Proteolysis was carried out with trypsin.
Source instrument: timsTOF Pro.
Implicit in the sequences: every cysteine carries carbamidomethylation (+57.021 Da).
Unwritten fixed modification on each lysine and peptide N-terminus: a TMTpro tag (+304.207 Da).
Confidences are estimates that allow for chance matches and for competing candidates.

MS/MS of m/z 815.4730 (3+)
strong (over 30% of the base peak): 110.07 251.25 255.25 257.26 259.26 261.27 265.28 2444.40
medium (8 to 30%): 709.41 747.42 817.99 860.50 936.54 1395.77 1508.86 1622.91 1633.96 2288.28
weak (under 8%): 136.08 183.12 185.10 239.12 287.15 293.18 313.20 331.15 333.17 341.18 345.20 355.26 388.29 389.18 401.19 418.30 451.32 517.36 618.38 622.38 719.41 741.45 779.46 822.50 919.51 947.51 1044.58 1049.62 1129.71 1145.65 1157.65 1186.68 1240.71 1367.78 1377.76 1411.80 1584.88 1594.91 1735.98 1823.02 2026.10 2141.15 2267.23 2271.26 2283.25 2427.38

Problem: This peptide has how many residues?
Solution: A total of 17 residues.

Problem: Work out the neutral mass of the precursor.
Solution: Using (m/z − 1.00728) × 3, the mass is 2443.397 Da.

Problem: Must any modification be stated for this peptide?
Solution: No.

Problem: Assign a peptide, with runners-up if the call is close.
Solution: LAEELPSLTHLNLSGNK [0.99]

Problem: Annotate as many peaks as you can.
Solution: 110.07 (H immonium) | 418.30 (b1) | 451.32 (y1) | 618.38 (b3) | 622.38 (y3) | 709.41 (y4) | 747.42 (b4) | 822.50 (y5) | 860.50 (b5) | 919.51 (y6-NH3) | 936.54 (y6) | 1044.58 (b7) | 1049.62 (y7) | 1186.68 (y8) | 1240.71 (b9-H2O) | 1367.78 (a10) | 1377.76 (b10-H2O) | 1395.77 (b10) | 1508.86 (b11) | 1584.88 (y12) | 1594.91 (a12) | 1622.91 (b12) | 1735.98 (b13) | 1823.02 (b14) | 2444.40 (prec)

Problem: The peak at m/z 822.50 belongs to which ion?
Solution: m/z 822.50 represents y5, namely the last 5 residues (LSGNK), charge 1+.